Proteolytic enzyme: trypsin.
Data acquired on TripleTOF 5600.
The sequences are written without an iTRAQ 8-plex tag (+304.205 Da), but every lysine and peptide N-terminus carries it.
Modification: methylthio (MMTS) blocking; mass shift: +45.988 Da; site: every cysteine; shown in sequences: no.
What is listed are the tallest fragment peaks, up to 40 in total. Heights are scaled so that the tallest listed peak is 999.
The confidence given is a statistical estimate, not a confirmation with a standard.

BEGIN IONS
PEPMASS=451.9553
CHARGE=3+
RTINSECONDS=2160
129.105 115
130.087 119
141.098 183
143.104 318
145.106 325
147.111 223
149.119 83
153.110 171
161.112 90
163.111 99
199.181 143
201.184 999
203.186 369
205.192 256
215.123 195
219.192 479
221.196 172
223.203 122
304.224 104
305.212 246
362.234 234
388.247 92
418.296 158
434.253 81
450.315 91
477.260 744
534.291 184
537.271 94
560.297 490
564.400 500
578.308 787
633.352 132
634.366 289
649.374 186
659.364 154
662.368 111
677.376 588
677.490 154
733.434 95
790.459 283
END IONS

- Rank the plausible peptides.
    GDTVLLK 95%

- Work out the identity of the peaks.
  tag ion = 305.21; b1 = 362.23; b2 = 477.26; b3-18 = 560.30; y2 = 564.40; b3 = 578.31; b4-18 = 659.36; b4 = 677.38; y3 = 677.49; b5 = 790.46

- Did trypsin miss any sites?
  Missed cleavages: none.

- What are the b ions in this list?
  b1, b2, b3, b4 and b5.

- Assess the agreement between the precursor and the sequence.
  The theoretical value, m/z 451.9569, yields a relative error of -3.5 ppm.